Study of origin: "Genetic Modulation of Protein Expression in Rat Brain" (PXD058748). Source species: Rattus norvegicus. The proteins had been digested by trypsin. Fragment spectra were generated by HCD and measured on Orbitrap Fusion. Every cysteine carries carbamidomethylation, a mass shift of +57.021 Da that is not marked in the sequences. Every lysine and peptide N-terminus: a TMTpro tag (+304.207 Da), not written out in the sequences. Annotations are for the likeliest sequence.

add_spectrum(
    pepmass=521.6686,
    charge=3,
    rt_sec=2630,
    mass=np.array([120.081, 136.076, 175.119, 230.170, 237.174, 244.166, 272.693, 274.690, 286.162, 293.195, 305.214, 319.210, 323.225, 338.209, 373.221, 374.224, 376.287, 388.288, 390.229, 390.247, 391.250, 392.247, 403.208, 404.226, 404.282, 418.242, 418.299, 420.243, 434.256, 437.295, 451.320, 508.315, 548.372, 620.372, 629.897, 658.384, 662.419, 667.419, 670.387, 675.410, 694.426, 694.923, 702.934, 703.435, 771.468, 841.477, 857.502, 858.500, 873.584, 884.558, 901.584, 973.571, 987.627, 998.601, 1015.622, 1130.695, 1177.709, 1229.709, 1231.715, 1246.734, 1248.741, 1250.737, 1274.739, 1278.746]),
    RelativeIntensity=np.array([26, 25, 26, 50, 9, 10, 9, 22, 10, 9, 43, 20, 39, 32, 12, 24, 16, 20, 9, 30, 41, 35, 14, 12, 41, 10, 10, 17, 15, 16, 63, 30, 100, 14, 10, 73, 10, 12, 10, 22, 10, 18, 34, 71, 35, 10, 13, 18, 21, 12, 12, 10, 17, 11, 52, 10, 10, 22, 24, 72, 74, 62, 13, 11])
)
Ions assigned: y1 +K 451.320; y2 +P 548.372; y2^2 274.690; y3 +N 662.419; b1 +V 404.282; b3 +RD 675.410; b3^2 338.209; b5 +LL 901.584; b6 +N 1015.622; b6^2 508.315; b3-NH3 658.384; b4-NH3 771.468; b5-NH3 884.558; b6-NH3 998.601; a1 376.287; a5 873.584; a6 987.627; intact tag 305.214
Top candidate: VRDLLNPK
Posterior probability: 95%
Elemental formula: C58[13C]14H125N15[15N]4O18
Calculated monoisotopic mass: 1561.9801 Da
Matched intensity: 37%
Precursor neutral mass: 1561.984 Da